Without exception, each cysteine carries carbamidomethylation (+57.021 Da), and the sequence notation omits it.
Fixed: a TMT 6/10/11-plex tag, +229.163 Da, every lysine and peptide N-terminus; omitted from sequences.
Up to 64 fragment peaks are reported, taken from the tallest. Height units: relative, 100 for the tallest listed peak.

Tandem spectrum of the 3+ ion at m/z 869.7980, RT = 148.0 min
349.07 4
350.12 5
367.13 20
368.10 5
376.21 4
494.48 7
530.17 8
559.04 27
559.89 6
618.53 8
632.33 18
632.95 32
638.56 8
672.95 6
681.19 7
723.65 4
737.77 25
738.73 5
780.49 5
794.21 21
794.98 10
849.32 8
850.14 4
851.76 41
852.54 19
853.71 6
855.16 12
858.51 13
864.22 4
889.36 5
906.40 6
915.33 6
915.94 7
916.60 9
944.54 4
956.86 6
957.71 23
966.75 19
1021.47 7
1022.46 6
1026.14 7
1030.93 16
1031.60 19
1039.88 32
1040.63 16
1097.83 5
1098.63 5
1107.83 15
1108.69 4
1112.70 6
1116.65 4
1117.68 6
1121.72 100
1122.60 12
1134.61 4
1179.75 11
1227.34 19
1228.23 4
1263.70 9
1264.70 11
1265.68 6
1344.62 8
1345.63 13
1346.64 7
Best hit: KLGTEEFPLIDQTFYPNH
Est. probability: 99%
PTMs: only the fixed ones; Elemental formula: C116[13C]8H185N25[15N]2O34; Bond coverage: 9 of 17; Taxon: Homo sapiens; Measured neutral mass: 2606.372 Da; Specificity: one end was not made by the enzyme
Ions assigned: y3 367.13 | y4 530.17 | y7 906.40 | y8 1021.47 | y9 1134.61 | y11 1344.62 | y11++ 672.95 | b4 858.51 | b5++ 494.48 | b6 1116.65 | b7 1263.70 | b7++ 632.33 | b10++ 794.21 | b11++ 851.76 | b14++ 1039.88 | y3-H2O 349.07 | y3-NH3 350.12 | y7-NH3 889.36 | b6++ or y9-H2O++ 559.04 | b14-H2O++ or b14-NH3++ 1030.93 | y3 isotope 368.10 | y8 isotope 1022.46

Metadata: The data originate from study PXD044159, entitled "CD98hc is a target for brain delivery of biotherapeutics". The biological material was derived from Homo sapiens. The digestion used trypsin. Fragmentation: CID; instrument: Orbitrap Fusion. Fragments were measured at unit resolution, so match them within 0.5 m/z.